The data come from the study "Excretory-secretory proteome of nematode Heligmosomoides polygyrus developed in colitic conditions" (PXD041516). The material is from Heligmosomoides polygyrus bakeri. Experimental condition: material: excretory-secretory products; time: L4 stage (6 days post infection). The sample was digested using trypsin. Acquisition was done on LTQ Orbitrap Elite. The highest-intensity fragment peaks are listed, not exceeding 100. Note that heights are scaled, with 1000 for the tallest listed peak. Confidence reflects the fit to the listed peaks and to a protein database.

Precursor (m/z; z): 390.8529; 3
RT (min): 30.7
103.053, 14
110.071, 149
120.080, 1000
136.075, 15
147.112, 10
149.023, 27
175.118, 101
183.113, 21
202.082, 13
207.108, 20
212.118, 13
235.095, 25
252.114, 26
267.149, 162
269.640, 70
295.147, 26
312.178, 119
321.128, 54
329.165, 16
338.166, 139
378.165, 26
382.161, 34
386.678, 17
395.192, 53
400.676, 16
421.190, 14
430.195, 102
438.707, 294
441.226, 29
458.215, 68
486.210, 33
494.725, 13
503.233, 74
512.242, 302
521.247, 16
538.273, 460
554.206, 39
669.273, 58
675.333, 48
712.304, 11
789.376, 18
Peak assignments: y1+ (175.118) | y2+ (312.178) | y3+ (441.226) | y4+ (538.273) | y4++ (269.640) | y5+ (675.333) | y5++ (338.166) | y6+ (789.376) | y6++ (395.192) | y7++ (438.707) | y8++ (512.242) | b2+ (295.147) | b7++ (430.195) | y4-NH3+ (521.247) | y5-H2O++ (329.165) | y6-NH3++ (386.678) | y8-H2O++ (503.233) | a2+ (267.149) | internal-SN (202.082) | internal-FSNH (486.210) | imm H (110.071) | imm F (120.080)
Putative peptide: FFSNHPEHR
Confidence: 99%
Runners-up: none close
PTMs: none
Precursor mass error: +0.2 ppm
Explained intensity: 87%
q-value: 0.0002
Protein match: GLOBIN domain-containing protein (HPBE_LOCUS15075, A0A183G1J6)
Protein's organism: Heligmosomoides polygyrus
Measured neutral mass: 1169.537 Da
Termini: one end was not made by the enzyme
Order taken from the database: none